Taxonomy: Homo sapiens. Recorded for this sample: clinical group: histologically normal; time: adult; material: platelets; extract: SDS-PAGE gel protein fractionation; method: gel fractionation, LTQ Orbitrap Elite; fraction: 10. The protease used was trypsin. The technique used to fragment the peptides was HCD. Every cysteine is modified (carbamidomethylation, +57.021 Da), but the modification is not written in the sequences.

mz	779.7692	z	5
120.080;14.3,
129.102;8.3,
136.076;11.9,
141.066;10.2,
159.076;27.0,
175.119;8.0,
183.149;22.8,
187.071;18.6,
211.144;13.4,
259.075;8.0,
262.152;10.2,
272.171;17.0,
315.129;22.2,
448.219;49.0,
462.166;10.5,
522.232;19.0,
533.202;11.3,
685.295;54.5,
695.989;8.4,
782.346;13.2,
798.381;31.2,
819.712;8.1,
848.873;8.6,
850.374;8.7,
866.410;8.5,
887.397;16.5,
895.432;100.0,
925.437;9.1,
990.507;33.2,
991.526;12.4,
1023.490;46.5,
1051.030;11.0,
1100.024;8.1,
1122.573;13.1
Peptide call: GEQM[Oxidation]ASYFGHSVAVTDVNGDGRHDLLVGAPLYMESR
Confidence: probable, 90%
Mods: oxidation on M4 | Formula: C167H256N48O56S2 | Monoisotopic mass: 3893.8101 Da | Intensity explained: 78% | Source protein: Integrin alpha-IIb (ITGA2B, P08514) | Residues: 313-348 | Stretches of unproven order: G1-E2, S6-D16, V17-L25, G28-A29, M33-E34
Matched peaks: 895.432: y7; 685.295: y5; 448.219: y7++; 1023.490: y9; 798.381: y6; 159.076: a2; 183.149: int. PL-CO; 315.129: b3; 522.232: y4; 187.071: b2; 887.397: b25+++; 120.080: imm. F; 211.144: int. PL; 782.346: b15-H2O++; 1122.573: y10; 136.076: imm. Y; 533.202: b5; 462.166: b4; 262.152: y2; 848.873: b16++; 175.119: y1